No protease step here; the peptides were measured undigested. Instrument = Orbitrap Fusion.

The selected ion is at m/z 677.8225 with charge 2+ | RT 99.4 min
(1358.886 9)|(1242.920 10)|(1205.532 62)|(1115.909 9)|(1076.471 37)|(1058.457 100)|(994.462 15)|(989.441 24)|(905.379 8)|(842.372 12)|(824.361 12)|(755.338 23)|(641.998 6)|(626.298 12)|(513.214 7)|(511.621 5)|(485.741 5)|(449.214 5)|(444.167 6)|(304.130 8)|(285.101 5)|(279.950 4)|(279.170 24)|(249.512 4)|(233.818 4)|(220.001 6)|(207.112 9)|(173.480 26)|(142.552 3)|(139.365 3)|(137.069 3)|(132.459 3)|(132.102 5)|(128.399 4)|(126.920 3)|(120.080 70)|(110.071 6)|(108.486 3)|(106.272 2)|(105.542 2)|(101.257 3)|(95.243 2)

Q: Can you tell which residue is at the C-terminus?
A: It is leucine or isoleucine (L/I).

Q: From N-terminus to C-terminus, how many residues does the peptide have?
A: Peptide length = 11 residues.

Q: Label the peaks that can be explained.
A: [(132.102, "y1 +L"), (279.170, "y2 +F"), (285.101, "b2 +HM(ox)"), (513.214, "b4 +LD"), (626.298, "b5 +I"), (755.338, "b6 +E"), (842.372, "b7 +S"), (989.441, "b8 +F"), (1076.471, "b9 +S"), (449.214, "b4-CH4SO"), (824.361, "b7-H2O"), (1058.457, "b9-H2O"), (1205.532, "b10-H2O"), (110.071, "imm. H"), (120.080, "imm. F")]

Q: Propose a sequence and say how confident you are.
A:
- HM(ox)LDIESFSFL [99%]